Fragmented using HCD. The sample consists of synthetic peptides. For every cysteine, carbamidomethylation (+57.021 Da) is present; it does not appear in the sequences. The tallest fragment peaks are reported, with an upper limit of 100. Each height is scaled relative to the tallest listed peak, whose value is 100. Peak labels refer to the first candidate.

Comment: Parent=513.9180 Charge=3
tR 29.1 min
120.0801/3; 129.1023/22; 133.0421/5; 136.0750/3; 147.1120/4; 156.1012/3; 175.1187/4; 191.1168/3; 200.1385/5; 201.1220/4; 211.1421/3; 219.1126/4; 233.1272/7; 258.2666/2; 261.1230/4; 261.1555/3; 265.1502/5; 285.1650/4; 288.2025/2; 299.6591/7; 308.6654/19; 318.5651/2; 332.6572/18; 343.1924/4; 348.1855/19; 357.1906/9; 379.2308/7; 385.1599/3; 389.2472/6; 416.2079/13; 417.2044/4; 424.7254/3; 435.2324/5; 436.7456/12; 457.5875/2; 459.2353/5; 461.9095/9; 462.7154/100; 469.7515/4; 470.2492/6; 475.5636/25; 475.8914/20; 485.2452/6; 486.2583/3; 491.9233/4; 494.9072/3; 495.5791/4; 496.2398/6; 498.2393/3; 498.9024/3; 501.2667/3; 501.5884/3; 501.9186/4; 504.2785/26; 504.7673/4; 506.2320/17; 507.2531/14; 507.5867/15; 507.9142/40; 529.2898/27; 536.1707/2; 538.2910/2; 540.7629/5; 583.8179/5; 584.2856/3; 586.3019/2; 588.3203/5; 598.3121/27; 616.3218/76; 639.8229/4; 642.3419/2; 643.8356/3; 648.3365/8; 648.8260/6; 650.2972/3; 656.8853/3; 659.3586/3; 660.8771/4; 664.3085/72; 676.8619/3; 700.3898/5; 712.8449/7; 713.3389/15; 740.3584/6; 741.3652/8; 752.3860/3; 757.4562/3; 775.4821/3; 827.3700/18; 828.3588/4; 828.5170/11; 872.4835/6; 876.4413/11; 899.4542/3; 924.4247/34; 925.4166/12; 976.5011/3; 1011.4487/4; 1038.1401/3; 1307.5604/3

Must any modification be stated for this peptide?
No, none.

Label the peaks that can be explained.
y_1 +R 175.1187; y_2 +L 288.2025; y_3 +T 389.2472; y_4 +D 504.2785; y_5 +C 664.3085; y_5²⁺ 332.6572; y_6 +Y 827.3700; y_7 +P 924.4247; y_7²⁺ 462.7154; y_8 +S 1011.4487; y_8²⁺ 506.2320; b_2 +RQ 285.1650; b_3 +M 416.2079; b_4 +L 529.2898; b_4²⁺ 265.1502; b_5 +S 616.3218; b_5²⁺ 308.6654; b_6²⁺ +P 357.1906; b_7 +Y 876.4413; b_5-H2O 598.3121; b_5-H2O²⁺ 299.6591; b_6-H2O²⁺ 348.1855; prec-H2O³⁺ 507.9142; int LS 201.1220; int PY-CO 233.1272; int PY 261.1230; immonium C(cam) 133.0421; immonium Y 136.0750

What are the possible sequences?
RQMLSPYCDTLR - confident

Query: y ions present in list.
y1, y2, y3, y4, y5, y6, y7 and y8.

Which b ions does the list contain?
b2, b3, b4, b5, b6 and b7.